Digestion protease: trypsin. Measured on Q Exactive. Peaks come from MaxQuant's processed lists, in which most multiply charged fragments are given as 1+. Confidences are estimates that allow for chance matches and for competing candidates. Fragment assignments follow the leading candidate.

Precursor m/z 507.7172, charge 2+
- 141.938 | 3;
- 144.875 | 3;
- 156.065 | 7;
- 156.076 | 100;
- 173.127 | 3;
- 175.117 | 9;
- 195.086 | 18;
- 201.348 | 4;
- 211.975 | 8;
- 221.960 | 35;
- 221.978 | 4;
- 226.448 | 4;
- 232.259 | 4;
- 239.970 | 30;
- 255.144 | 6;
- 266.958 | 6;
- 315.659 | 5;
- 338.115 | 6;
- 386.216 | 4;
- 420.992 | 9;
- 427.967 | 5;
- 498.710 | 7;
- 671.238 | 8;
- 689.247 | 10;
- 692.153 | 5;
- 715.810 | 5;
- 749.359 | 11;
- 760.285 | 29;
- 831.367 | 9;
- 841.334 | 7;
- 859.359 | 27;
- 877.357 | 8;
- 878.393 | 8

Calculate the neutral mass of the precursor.
The value is 1013.420 Da, the product of (m/z − 1.00728) and 2.

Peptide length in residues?
9 residues in total.

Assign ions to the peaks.
m/z 156.076: y1
m/z 195.086: b2
m/z 255.144: y2
m/z 498.710: p-H2O++
m/z 671.238: b6-H2O
m/z 689.247: b6
m/z 760.285: b7
m/z 841.334: b8-H2O
m/z 859.359: b8
m/z 877.357: y8

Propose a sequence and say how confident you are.
HGSYEDAVH
Posterior probability: 99%

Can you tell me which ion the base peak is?
You are looking at y1 at m/z 156.076, which corresponds to the last residue (H), charge 1+.

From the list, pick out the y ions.
y1, y2 and y8.

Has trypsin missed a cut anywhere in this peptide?
Missed cleavages: none.